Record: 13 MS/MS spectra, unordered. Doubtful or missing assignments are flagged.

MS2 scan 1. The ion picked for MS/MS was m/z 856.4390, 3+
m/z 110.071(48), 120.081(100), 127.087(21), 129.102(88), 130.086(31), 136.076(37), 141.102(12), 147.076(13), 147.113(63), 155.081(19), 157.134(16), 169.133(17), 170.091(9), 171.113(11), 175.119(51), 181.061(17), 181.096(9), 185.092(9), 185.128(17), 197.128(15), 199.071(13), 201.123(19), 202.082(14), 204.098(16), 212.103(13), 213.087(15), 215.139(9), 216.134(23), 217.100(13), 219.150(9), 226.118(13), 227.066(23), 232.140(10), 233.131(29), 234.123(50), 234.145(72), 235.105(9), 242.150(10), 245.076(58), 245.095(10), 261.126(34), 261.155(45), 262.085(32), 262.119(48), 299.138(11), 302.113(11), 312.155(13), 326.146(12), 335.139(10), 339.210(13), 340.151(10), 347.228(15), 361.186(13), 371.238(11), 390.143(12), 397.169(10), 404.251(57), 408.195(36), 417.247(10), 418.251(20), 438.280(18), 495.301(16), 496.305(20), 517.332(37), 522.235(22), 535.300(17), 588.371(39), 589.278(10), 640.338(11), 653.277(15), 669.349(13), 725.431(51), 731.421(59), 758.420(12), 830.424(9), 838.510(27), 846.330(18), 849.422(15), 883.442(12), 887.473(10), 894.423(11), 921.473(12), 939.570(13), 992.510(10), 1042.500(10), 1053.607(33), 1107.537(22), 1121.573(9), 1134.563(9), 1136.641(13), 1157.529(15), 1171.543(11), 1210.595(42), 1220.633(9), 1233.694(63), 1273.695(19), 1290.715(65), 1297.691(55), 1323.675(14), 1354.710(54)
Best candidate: no peptide assigned

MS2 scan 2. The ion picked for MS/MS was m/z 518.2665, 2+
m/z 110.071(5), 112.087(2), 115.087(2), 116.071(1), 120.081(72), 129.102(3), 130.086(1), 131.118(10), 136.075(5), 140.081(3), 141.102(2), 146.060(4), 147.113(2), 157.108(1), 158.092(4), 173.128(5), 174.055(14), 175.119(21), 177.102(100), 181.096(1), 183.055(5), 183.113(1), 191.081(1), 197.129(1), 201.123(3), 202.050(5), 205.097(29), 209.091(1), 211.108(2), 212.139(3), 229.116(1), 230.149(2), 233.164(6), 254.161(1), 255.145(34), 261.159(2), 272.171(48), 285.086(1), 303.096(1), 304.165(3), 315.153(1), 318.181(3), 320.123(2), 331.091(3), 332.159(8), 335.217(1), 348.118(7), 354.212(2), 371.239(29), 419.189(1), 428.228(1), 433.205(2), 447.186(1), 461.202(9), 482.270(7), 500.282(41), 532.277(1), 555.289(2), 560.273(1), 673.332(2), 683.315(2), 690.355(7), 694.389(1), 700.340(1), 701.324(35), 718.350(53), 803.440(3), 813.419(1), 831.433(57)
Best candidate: no reliable match

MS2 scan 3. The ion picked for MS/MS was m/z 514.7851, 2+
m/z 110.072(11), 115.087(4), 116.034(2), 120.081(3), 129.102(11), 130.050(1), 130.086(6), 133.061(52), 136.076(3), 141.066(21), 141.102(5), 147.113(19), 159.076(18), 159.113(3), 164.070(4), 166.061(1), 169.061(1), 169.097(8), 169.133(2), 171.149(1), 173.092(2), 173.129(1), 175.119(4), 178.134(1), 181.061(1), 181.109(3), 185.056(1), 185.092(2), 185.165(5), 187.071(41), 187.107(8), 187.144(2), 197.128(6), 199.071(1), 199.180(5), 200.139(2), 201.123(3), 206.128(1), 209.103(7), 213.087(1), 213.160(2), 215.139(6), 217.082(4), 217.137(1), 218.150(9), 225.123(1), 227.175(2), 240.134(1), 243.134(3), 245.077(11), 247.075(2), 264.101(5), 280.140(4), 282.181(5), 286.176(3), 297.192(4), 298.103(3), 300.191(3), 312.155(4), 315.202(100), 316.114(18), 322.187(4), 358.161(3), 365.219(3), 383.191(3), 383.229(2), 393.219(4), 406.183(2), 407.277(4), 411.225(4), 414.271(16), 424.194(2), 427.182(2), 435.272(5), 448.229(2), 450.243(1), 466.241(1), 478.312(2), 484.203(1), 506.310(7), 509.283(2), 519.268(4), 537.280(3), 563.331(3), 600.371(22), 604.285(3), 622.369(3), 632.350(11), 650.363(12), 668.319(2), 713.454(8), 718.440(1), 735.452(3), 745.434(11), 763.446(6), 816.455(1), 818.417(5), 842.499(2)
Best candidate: ADELSVVPAK 98%
Formula: C45H77N11O16
Annotated peaks:
315.202 y3
187.071 b2
600.371 y6
147.113 y1
316.114 b3
159.076 a2
414.271 y4
245.077 DE internal
129.102 y1-H2O
218.150 y2
187.107 SV internal
713.454 y7
169.097 PA internal
215.139 EL-CO internal
130.086 y1-NH3
197.128 VP internal
282.181 LSV-H2O internal
141.102 PA-CO internal
297.192 y3-H2O
217.082 DE-CO internal
201.123 y2-NH3
243.134 EL internal
159.113 SV-CO internal
298.103 b3-H2O
286.176 SVV internal
358.161 DEL internal
300.191 LSV internal
842.499 y8
200.139 y2-H2O
383.229 SVVP internal
169.133 VP-CO internal
225.123 EL-H2O internal
169.061 b2-H2O

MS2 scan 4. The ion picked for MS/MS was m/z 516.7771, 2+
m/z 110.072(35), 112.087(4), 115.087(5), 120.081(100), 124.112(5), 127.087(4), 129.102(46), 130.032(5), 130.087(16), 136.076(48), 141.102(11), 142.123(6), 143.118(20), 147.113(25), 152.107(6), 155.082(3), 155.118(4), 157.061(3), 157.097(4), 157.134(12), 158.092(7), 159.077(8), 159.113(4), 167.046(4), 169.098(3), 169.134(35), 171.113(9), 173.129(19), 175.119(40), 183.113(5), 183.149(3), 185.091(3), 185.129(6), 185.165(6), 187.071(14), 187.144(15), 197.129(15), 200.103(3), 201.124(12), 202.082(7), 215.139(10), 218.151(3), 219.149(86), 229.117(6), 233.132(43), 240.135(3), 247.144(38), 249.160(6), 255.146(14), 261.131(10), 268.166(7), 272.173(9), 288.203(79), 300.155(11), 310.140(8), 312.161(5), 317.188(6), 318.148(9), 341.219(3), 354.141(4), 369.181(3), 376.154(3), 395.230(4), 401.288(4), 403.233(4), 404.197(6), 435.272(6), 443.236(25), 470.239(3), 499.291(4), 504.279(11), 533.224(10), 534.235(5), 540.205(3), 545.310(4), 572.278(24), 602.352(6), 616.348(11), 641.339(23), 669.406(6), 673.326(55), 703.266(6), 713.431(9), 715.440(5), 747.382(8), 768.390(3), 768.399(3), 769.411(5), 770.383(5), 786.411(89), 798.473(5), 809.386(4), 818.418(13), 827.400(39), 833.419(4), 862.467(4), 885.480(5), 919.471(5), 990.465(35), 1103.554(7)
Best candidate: LTAMALDAAR 90%
Formula: C43H77N13O14S
Annotated peaks:
175.119 y1
187.144 a2
197.129 b2-H2O
818.418 y8
300.155 y6-NH3^2+
616.348 y6
215.139 b2
747.382 y7
158.092 y1-NH3
268.166 b3-H2O
317.188 y3
919.471 y9
545.310 y5
112.087 R-NH3 immonium
470.239 b5-H2O

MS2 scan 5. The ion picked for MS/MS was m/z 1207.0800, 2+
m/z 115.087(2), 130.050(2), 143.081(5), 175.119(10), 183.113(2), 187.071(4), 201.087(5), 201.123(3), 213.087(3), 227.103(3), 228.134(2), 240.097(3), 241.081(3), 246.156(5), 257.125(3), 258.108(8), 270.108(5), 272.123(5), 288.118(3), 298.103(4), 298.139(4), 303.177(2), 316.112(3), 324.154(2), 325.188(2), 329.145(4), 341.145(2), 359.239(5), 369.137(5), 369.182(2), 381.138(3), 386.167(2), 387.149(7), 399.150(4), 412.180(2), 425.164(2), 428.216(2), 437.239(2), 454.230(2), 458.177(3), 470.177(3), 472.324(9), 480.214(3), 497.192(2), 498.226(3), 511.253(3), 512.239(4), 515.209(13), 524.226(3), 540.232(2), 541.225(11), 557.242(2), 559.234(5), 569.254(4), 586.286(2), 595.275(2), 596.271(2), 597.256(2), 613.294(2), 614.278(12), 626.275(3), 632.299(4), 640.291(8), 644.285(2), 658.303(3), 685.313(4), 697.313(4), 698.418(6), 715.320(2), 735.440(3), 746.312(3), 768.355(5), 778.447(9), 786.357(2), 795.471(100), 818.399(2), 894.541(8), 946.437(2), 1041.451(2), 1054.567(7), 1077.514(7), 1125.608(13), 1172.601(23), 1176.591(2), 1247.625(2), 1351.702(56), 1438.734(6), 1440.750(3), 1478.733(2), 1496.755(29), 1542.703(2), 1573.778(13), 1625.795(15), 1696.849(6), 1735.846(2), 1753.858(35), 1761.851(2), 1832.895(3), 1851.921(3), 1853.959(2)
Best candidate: none found

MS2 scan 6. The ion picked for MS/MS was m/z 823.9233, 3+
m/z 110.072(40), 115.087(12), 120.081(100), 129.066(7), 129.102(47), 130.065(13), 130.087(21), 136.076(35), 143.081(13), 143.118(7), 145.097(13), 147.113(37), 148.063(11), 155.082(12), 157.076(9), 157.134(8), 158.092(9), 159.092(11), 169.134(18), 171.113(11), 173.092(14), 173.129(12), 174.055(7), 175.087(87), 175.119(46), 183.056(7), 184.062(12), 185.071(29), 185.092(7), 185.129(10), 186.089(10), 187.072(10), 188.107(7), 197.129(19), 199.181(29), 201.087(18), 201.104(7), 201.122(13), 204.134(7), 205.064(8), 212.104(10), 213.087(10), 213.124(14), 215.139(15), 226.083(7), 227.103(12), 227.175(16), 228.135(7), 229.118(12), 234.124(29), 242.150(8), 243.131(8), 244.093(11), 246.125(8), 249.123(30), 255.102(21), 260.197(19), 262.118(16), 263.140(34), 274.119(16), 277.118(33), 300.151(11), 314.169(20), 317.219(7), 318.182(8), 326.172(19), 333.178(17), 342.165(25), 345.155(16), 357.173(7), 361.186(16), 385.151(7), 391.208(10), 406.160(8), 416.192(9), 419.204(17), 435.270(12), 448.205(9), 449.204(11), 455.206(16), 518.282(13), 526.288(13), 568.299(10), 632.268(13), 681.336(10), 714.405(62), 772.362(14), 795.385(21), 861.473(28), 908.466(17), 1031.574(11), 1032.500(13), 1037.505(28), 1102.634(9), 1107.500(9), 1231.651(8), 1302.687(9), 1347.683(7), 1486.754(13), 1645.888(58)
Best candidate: not identified

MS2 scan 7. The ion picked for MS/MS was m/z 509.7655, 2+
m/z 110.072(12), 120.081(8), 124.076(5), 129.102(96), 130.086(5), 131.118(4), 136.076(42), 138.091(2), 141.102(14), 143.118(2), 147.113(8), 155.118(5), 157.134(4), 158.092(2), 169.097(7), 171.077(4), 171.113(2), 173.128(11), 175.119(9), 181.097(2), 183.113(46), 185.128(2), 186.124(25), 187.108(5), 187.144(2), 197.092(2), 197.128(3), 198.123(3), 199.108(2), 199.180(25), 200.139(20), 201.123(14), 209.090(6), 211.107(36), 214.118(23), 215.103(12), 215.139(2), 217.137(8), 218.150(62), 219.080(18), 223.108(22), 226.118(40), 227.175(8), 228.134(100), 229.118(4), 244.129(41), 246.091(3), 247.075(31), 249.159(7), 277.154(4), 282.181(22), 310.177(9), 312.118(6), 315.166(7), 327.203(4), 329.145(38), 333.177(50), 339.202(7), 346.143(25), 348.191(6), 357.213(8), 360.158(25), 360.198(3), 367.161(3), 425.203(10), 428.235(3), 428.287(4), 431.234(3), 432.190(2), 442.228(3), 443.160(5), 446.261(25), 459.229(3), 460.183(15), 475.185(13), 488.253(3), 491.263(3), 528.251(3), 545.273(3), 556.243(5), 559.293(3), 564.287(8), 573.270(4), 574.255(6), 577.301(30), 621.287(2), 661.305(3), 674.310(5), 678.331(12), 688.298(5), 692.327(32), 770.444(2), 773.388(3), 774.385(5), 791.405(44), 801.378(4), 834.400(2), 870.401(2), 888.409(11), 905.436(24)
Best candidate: INVDMLDKA 98%
Formula: C43H75N11O15S
Annotated peaks:
228.134 b2
218.150 y2
333.177 y3
329.145 NVD internal
211.107 b2-NH3
692.327 y6
577.301 y5
346.143 VDM internal
360.158 DML internal
446.261 y4
905.436 y8
200.139 a2
460.183 NVDM internal
201.123 y2-NH3
475.185 DMLD internal
888.409 y8-NH3
425.203 b4-NH3
310.177 b3-NH3
357.213 LDK internal
315.166 y3-H2O
556.243 b5-NH3
801.378 b7
573.270 b5
327.203 b3
488.253 MLDK internal
545.273 a5
559.293 y5-H2O
442.228 b4
773.388 y7-H2O
459.229 VDML internal

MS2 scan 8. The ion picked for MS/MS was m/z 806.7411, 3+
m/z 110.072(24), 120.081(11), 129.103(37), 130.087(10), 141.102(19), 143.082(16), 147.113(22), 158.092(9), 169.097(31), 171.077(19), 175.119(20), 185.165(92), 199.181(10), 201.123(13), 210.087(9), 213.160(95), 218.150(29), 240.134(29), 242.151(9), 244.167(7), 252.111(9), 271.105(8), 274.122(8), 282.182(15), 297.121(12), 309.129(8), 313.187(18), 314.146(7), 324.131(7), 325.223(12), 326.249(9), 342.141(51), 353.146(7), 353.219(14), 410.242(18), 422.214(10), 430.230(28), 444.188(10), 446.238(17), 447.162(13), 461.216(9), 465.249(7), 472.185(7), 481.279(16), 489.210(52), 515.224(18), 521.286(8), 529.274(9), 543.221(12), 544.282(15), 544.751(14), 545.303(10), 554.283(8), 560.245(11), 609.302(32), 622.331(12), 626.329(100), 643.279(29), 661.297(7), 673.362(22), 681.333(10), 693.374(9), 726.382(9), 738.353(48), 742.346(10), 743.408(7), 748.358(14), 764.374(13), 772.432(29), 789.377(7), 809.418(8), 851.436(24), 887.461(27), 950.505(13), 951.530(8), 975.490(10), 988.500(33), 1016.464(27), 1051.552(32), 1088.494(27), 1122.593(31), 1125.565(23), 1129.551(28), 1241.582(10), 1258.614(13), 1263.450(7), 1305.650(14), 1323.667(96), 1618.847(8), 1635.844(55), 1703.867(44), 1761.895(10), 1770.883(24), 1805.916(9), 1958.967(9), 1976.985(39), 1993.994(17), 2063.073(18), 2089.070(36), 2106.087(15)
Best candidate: none found

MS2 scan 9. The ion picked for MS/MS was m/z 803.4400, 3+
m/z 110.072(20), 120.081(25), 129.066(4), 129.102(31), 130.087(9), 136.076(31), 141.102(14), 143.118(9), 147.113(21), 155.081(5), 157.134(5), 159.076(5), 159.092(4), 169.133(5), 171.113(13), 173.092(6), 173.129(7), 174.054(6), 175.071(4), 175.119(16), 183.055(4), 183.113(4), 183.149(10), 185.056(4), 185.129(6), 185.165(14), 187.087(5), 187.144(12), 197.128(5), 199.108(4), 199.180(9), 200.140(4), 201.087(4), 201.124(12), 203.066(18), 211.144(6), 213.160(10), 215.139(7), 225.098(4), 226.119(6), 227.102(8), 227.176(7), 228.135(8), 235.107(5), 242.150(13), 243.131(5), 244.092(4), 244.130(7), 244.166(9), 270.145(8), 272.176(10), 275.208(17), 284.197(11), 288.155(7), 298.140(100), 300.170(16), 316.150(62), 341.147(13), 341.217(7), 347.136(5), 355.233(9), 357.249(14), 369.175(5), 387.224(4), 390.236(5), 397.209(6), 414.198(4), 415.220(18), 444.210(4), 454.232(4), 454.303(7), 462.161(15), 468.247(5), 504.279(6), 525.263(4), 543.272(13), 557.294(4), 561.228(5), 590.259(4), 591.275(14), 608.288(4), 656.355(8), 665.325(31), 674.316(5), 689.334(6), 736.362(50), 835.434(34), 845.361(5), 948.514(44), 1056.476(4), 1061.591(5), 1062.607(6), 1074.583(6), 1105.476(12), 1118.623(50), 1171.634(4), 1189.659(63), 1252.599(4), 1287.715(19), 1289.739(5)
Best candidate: no confident match

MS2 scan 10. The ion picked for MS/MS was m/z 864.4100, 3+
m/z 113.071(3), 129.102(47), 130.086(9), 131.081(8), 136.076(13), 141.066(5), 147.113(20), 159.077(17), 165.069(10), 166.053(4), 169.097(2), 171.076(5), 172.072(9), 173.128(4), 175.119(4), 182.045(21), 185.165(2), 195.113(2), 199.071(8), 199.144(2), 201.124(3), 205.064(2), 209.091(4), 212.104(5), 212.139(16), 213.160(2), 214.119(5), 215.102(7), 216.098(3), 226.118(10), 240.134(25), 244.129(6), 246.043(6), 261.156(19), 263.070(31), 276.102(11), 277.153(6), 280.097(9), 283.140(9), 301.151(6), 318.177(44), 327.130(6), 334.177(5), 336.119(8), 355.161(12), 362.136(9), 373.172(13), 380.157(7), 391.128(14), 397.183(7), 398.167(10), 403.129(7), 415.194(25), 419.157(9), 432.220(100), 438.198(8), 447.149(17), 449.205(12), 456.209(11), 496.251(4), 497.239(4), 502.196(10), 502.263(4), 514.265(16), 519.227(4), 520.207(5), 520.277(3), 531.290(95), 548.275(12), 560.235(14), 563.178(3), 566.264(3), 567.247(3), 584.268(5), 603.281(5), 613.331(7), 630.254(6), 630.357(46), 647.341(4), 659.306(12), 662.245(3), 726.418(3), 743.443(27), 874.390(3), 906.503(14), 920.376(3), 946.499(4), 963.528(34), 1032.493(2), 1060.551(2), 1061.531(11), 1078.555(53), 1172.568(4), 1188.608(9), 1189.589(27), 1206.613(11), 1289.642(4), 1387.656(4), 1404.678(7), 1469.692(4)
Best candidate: no confident match

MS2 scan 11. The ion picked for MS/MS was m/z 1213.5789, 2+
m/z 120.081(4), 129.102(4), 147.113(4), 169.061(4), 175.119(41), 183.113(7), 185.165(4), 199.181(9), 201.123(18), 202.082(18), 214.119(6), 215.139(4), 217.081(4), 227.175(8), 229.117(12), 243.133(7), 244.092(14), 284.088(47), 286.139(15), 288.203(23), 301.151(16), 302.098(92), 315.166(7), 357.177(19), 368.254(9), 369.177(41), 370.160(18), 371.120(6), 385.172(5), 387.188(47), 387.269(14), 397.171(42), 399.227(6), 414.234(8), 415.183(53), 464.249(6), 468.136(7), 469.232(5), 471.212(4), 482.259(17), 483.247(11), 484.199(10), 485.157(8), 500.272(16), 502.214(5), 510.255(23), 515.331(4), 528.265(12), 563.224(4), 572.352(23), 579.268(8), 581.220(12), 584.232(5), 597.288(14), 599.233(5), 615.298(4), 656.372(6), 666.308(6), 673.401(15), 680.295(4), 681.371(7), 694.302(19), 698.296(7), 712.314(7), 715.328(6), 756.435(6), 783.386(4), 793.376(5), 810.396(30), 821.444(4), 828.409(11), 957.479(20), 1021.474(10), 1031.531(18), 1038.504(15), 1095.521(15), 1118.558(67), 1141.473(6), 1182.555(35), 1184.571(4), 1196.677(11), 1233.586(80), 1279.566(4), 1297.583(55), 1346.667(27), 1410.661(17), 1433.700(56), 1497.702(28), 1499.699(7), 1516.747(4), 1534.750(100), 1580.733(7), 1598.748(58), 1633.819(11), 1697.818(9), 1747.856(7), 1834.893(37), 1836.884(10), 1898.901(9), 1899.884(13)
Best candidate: no reliable match

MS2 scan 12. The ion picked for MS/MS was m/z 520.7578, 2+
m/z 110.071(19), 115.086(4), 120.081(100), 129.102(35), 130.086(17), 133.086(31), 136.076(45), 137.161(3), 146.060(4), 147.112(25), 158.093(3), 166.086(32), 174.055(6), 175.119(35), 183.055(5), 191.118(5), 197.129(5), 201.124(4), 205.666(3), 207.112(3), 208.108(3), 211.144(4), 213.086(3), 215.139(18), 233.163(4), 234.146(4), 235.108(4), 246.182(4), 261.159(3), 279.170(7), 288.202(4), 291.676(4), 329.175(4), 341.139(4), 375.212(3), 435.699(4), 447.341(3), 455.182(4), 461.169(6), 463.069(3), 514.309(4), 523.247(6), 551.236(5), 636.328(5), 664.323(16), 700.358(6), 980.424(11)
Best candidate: none found

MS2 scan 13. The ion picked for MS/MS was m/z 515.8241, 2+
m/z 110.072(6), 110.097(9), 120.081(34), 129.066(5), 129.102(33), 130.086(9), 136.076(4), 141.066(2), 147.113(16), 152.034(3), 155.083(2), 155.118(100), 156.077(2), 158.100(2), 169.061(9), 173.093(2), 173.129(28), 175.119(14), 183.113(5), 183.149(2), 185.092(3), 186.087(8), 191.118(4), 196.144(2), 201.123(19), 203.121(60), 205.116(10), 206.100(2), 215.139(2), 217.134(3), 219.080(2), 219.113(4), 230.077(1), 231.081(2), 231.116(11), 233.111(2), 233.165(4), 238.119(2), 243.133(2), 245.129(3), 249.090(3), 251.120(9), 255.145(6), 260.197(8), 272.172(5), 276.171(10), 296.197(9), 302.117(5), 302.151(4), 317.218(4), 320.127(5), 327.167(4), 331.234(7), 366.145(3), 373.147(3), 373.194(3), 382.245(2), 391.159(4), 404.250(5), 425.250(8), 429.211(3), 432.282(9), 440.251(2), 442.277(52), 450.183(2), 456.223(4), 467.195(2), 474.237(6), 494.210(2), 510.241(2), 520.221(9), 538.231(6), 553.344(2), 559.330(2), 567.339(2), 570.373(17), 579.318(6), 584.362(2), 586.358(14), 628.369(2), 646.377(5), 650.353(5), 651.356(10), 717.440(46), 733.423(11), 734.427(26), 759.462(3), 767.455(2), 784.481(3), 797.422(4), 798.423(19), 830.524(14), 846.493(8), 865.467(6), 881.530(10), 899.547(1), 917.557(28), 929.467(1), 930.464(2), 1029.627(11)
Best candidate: ISIFKPGLR 98%
Formula: C49H83N13O11
Annotated peaks:
442.277 y4
717.440 y6
120.081 F immonium
917.557 y8
173.129 a2
201.123 b2
570.373 y5
830.524 y7
175.119 y1
296.197 b3-H2O
425.250 y4-NH3
183.113 b2-H2O
553.344 y5-NH3
899.547 y8-H2O

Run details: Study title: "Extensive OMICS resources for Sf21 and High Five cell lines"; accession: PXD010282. Organisms in this study: Spodoptera frugiperda and Trichoplusia ni. Digestion enzyme: trypsin. Fragment peaks have been charge-reduced to 1+ wherever their charge could be determined.